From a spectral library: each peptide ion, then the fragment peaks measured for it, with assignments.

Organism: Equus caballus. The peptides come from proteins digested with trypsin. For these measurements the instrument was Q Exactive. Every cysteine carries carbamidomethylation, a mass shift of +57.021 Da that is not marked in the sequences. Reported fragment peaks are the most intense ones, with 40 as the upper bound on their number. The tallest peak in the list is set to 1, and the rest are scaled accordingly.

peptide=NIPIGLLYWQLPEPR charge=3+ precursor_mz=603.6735
101.071:0.099 [imm(Q)]
120.081:0.096
130.065:0.107
136.076:0.251 [imm(Y)]
141.102:0.180
143.118:0.096
155.118:0.247
159.092:0.570 [imm(W)]
175.119:0.091 [y1]
183.113:0.220
183.149:0.390 [internal-IP-CO]
200.139:0.934 [a2]
211.144:0.178 [internal-IP]
228.134:0.105 [b2]
249.637:0.112 [y4^2+]
255.145:0.202 [y2-NH3]
268.165:0.333 [internal-PIG]
272.171:1.000 [y2]
284.197:0.102 [internal-IGL]
337.126:0.105
353.255:0.191
381.249:0.268 [internal-IPIG]
466.339:0.099
494.333:0.114 [internal-PIGLL]
498.267:0.712 [y4]
611.350:0.308 [y5]
739.411:0.127 [y6]
925.484:0.177 [y7]
1088.550:0.110 [y8]
1089.553:0.110 [y8 isotope]
1201.629:0.117 [y9]
1371.736:0.120 [y11]
Assignment confidence: 99%